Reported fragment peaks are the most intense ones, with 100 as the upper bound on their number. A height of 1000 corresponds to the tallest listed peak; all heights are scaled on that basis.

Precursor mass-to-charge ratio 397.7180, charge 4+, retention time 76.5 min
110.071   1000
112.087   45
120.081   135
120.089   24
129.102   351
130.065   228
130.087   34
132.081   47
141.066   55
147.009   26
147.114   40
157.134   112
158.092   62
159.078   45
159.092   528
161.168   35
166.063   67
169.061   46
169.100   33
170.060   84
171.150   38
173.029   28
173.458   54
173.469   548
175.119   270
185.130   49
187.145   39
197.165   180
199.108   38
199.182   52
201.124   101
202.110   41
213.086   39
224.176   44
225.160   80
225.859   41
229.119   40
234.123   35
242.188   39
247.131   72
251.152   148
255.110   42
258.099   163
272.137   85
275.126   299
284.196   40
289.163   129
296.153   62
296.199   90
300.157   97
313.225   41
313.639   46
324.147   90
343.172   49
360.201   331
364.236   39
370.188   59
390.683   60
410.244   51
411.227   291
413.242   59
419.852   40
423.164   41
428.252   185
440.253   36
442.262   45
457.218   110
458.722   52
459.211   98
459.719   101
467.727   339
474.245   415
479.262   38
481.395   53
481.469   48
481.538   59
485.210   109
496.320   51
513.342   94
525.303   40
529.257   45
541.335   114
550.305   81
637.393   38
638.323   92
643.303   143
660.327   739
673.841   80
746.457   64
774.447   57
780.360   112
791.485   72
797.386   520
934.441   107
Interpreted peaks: y1 +R = 175.119, y2 +N = 289.163, y3 +A = 360.201, y4 +N = 474.245, y5 +W = 660.327, y6 +H = 797.386, y7 +H = 934.441, y7++ = 467.727, y10++ +DII = 638.323, y11++ +A = 673.841, b2 +KL = 242.188, b3 +A = 313.225, b4 +D = 428.252, b5 +I = 541.335, b7 +IH = 791.485, y1-NH3 = 158.092, y2-NH3 = 272.137, y3-NH3 = 343.172, y4-NH3 = 457.218, y5-NH3 = 643.303, y6-NH3 = 780.360, y6-NH3++ = 390.683, y7-NH3++ = 459.211, b2-H2O = 224.176, b2-NH3 = 225.160, b3-NH3 = 296.199, b4-H2O = 410.244, b4-NH3 = 411.227, b6-NH3 = 637.393, b7-NH3 = 774.447, a5 = 513.342, internal LA-CO = 157.134, internal LA = 185.130, internal DI-CO = 201.124, internal DI = 229.119, internal HH-CO = 247.131, internal IH = 251.152, internal HH = 275.126, internal HW-CO = 296.153, internal LAD = 300.157, internal HW = 324.147, internal IIH = 364.236, internal LADI = 413.242, internal DIIH = 479.262, H immonium = 110.071, R-NH3 immonium = 112.087, W immonium = 159.092
Peptide candidates: {"KLADIIHHWNANR": 0.99}
Modified residues: none; Precursor error: -0.1 ppm; Share of listed intensity explained: 68%; Bond coverage: 11 of 12; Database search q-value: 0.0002; Source protein: Afadin (AFDN, P55196); Position in protein: 12-24

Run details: Origin (species): Homo sapiens. Conditions of this sample: material: immortalized podocytes, streptavidin pulldown; treatment: BioID bait Rac1; genotype: nucleotide-free mutant. Digest: trypsin. Instrument used: Orbitrap Fusion.